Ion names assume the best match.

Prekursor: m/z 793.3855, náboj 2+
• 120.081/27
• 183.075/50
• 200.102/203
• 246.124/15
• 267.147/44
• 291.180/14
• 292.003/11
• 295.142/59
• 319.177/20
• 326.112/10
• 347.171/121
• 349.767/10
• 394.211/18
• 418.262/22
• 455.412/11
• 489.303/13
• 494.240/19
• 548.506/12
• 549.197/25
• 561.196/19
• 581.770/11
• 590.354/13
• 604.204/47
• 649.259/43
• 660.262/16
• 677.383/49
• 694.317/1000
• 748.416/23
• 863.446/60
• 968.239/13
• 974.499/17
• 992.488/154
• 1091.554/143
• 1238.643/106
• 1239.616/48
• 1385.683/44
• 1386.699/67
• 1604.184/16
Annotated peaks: 418.262: y4; 489.303: y5 +A; 590.354: y6 +T; 677.383: y7 +S; 748.416: y8 +A; 863.446: y9 +D; 992.488: y10 +E; 1091.554: y11 +V; 1385.683: y13 +FF; 200.102: b2 +AQ; 347.171: b3 +F; 494.240: b4 +F; 183.075: b2-NH3; 319.177: a3; 267.147: internal FF-CO; 295.142: internal FF; 394.211: internal FFV; 120.081: imm F
Possible sequences: {"AQFFVEDASTASALK at M+1": 0.90}
Mods: none
Theoretical neutral mass: 1583.7831 Da
Protein's organism: Homo sapiens

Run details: Sample source (organism): Homo sapiens. The protease here was trypsin. Method used for fragmentation: HCD.